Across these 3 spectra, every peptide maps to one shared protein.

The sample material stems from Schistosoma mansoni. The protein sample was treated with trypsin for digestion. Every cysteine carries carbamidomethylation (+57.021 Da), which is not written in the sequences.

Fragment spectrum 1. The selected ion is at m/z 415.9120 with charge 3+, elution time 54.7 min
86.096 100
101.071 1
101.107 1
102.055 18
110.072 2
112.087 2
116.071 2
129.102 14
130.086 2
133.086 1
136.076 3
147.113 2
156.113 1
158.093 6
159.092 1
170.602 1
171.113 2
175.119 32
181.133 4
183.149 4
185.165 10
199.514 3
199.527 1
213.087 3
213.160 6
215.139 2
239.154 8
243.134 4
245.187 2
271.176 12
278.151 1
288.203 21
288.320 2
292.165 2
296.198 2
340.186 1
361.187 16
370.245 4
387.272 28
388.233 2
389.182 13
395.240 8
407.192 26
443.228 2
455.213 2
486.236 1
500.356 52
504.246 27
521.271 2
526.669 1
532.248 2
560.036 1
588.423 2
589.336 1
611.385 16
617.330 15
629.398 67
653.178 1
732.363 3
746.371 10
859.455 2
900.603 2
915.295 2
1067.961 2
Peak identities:
ion	m/z
Imm-L/I	86.096
a1	101.107
Imm-E	102.055
Imm-R-NH3	112.087
Imm-Y	136.076
y1-NH3	158.093
y1	175.119
internal LV-CO	185.165
internal DP	213.087
internal LV	213.160
internal IE-CO	215.139
internal IE	243.134
y2-NH3	271.176
y2	288.203
b2	292.165
internal PIE	340.186
y3-NH3	370.245
y3	387.272
b3-H2O	389.182
b3	407.192
internal DPIE	455.213
b4-H2O	486.236
y4	500.356
b4	504.246
a5	589.336
y5-H2O	611.385
b5	617.330
y5	629.398
b6	746.371
b7	859.455
Suggested sequence: KYDPIELVLR (almost certain, 99%)

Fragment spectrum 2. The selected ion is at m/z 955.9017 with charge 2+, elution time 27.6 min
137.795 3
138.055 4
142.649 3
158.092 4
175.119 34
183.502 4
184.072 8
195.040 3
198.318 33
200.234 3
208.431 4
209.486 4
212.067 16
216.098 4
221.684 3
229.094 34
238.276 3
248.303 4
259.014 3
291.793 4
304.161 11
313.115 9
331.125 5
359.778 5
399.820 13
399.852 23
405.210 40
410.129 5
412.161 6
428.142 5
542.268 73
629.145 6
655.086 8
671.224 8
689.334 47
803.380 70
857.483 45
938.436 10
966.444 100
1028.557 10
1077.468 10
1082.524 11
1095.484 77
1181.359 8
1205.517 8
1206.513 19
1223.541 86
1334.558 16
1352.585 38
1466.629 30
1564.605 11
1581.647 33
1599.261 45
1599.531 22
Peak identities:
ion	m/z
y1-NH3	158.092
y1	175.119
b2-NH3	212.067
internal NT	216.098
b2	229.094
y2	304.161
b3-NH3	313.115
internal NTD	331.125
y3	405.210
b4-NH3	428.142
y4	542.268
b6-NH3	671.224
y5	689.334
y6	803.380
y7	966.444
y8-H2O	1077.468
y8	1095.484
y9-NH3	1206.513
y9	1223.541
y10	1352.585
y11	1466.629
y12	1581.647
Suggested sequence: NNTDNEQEYNFHTER (almost certain, 99%)

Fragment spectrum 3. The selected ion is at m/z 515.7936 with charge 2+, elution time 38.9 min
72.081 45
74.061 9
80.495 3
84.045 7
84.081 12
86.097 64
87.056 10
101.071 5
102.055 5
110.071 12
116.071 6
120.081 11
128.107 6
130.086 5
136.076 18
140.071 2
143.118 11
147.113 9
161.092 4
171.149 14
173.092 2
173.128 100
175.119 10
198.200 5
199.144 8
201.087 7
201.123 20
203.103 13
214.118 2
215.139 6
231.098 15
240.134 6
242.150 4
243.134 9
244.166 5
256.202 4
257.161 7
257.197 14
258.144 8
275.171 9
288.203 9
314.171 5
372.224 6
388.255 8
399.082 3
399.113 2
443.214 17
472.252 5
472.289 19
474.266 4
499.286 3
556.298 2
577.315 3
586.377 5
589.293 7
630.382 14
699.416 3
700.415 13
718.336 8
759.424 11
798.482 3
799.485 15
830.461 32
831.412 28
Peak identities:
ion	m/z
Imm-E-H2O	84.045
Imm-K-NH3	84.081
Imm-L/I	86.097
Imm-Q	101.071
Imm-E	102.055
y1-NH3	130.086
y1	147.113
a2	173.128
b2	201.123
a3	244.166
y2-H2O	257.161
y2-NH3	258.144
y2	275.171
internal IAE	314.171
y3	388.255
internal AEIE	443.214
y4-H2O	499.286
y5	630.382
y6	759.424
y7	830.461
Suggested sequence: SIAEIEIQK (almost certain, 99%)

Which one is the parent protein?
C2 NT-type domain-containing protein (G4VLA4).

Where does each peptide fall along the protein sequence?
KYDPIELVLR (43-52), NNTDNEQEYNFHTER (88-102), SIAEIEIQK (106-114).

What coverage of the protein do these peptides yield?
Residue count: 34 covered of 281 total (12%).